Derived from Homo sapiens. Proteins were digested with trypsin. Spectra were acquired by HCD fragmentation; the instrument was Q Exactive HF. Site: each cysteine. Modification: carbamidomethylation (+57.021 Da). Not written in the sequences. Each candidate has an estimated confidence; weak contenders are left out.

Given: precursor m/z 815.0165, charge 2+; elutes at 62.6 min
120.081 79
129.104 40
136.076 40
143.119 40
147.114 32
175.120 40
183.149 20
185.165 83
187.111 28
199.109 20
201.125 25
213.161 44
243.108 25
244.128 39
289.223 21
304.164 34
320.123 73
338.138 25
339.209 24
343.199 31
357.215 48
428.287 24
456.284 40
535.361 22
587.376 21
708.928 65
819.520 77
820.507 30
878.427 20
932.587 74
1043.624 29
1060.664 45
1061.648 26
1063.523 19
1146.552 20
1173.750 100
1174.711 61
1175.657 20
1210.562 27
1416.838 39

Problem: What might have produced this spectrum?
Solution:
  VISGVLQLGNIVFK(+14.02)K | probable

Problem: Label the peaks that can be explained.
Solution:
ion	m/z
y10+	1173.750
a2+	185.165
F immonium	120.081
y7+	819.520
y8+	932.587
y13++	708.928
b4+	357.215
y9+	1060.664
b2+	213.161
y1-H2O+	129.104
b5+	456.284
y13+	1416.838
internal SGV	244.128
y1+	147.114
y9-NH3+	1043.624
internal IS	201.125
b4-H2O+	339.209
a5+	428.287
y4+	535.361
y10++	587.376
y2+	289.223